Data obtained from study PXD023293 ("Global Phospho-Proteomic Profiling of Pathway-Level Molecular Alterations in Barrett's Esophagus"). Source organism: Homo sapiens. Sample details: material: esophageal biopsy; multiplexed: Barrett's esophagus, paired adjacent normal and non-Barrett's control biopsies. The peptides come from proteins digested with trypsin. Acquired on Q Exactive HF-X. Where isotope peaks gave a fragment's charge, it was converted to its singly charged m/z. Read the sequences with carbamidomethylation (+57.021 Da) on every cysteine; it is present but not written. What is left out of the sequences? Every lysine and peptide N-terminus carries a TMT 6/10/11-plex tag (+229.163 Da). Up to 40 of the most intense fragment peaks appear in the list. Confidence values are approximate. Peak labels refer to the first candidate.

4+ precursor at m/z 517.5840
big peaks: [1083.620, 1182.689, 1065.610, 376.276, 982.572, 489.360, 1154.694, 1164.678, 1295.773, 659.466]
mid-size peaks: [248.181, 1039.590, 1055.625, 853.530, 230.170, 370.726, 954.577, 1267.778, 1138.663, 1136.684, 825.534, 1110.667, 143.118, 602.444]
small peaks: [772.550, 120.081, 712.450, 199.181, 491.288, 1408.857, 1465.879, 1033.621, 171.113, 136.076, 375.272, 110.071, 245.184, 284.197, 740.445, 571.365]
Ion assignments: 376.276 y1, 489.360 y2, 245.184 y2^2+, 659.466 y4, 772.550 y5, 1295.773 b9, 1408.857 b10, 1267.778 a9, 284.197 int(VLA), 230.170 whole tag
Shortlist:
- NNVLAIRREIVALK (90%)
Modified residues: only the fixed ones
Formula: C87[13C]8H169N25[15N]2O23
Calculated mass: 2066.3094 Da
Error: -1.2 ppm
Intensity explained: 27%
Bonds covered: 4 of 13
Species: Homo sapiens
Residues whose order the peaks leave open: N1-E9, V11-A12